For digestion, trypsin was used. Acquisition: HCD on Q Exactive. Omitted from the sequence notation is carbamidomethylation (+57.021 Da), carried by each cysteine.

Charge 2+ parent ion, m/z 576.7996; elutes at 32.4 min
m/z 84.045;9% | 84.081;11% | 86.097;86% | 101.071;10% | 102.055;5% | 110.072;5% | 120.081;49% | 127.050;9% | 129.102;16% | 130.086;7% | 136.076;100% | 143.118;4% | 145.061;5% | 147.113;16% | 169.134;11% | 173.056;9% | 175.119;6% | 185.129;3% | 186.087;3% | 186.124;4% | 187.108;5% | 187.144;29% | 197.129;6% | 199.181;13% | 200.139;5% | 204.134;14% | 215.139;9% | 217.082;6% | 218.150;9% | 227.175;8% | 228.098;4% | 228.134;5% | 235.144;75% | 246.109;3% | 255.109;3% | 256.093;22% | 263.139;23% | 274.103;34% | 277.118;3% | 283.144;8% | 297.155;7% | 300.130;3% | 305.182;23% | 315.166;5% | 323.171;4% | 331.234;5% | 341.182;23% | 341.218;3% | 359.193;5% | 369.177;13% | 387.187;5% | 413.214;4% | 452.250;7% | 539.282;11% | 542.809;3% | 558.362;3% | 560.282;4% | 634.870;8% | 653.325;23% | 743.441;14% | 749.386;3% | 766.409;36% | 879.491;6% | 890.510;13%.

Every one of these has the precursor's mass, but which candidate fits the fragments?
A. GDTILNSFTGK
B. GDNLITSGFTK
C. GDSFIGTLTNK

A, i.e. GDTILNSFTGK.

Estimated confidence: very strong, 99%
Fragment matches: y1 +K (147.11), y2 +G (204.13), y3 +T (305.18), y4 +F (452.25), y5 +S (539.28), y6 +N (653.33), y7 +L (766.41), y8 +I (879.49), b2 +GD (173.06), b3 +T (274.10), b4 +I (387.19), y1-H2O (129.10), y1-NH3 (130.09), y2-H2O (186.12), y2-NH3 (187.11), y7-NH3 (749.39), b3-H2O (256.09), b4-H2O (369.18), a2 (145.06), a3 (246.11), a4 (359.19), int. TI-CO (187.14), int. TI-H2O (197.13), int. IL-CO (199.18), int. LN-CO (200.14), int. TI (215.14), int. DT (217.08), int. IL (227.18), int. LN (228.13), int. LNS-H2O (297.16), int. LNS (315.17), int. ILN (341.22), imm K-NH3 (84.08), imm L/I (86.10), imm F (120.08)
Probably co-isolated: VYFGQNLIAK (2+), giving y2 (218.15), b2 (263.14), y3 (331.23), y5 (558.36), y7 (743.44), y8 (890.51)